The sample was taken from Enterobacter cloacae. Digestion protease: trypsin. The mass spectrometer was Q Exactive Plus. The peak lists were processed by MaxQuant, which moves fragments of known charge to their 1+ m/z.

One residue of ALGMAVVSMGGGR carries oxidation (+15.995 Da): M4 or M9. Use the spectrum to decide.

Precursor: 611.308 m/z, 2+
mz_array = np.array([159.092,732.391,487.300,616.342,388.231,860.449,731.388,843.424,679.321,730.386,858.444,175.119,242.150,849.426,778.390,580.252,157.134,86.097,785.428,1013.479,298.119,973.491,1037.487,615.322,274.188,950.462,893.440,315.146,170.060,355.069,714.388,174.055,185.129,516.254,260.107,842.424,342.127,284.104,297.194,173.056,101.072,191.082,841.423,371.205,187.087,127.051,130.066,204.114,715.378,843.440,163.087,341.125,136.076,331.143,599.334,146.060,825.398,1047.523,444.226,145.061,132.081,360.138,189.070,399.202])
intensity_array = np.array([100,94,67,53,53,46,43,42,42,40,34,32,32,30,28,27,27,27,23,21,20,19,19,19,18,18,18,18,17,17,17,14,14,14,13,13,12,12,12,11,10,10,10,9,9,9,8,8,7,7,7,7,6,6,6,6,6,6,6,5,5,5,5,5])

Result: site M9, ALGMAVVSM(ox)GGGR. M9 accounts for y7+ at 679.321, y8+ at 778.390 and y9+ at 849.426, which M4 cannot do.

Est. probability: 99%
Peaks accounted for:
175.119 y1+
580.252 y6+
679.321 y7+
778.390 y8+
849.426 y9+
1037.487 y11+
185.129 b2+
242.150 b3+
444.226 b5+
516.254 y6-CH4SO+
615.322 y7-CH4SO+
714.388 y8-CH4SO+
785.428 y9-CH4SO+
973.491 y11-CH4SO+
157.134 a2+
260.107 int. GMA
86.097 imm L/I